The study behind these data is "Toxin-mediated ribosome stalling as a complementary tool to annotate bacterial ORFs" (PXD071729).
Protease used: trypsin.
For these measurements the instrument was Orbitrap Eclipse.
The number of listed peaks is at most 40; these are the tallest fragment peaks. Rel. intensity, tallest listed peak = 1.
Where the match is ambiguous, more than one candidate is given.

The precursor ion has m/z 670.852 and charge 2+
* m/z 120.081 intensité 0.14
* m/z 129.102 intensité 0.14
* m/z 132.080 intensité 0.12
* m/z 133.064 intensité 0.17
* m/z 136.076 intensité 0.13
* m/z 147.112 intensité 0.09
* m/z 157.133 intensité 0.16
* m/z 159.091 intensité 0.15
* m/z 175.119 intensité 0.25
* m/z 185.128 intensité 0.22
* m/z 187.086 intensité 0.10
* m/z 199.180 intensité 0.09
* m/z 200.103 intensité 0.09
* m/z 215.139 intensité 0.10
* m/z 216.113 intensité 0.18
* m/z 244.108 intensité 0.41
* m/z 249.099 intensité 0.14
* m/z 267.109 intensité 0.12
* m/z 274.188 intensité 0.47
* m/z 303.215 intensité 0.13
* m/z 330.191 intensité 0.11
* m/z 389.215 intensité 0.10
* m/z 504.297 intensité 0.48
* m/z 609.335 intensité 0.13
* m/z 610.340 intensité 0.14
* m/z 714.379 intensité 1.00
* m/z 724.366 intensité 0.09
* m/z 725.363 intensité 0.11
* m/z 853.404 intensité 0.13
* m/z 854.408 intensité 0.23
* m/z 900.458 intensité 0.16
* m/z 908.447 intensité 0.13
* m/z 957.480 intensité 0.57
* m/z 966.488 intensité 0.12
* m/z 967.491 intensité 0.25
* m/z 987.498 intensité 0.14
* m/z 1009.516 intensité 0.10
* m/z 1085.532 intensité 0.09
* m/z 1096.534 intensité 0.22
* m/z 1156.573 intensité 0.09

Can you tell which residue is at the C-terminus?
R = arginine.

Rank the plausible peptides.
LAAQGWPLDDVR
Estimated confidence: 0.99

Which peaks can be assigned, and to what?
- a2, 157.133
- immonium W, 159.091
- y1, 175.119
- b2, 185.128
- int AQ, 200.103
- y2, 274.188
- y3, 389.215
- y6, 714.379
- y7, 900.458
- y8, 957.480
- y9, 1085.532
- y10, 1156.573
Probable co-eluting peptide: GWEIEDVTAYR (2+, m/z 669.82): b2 244.108, y5 609.335, y6 724.366, y7 853.404, y8 966.488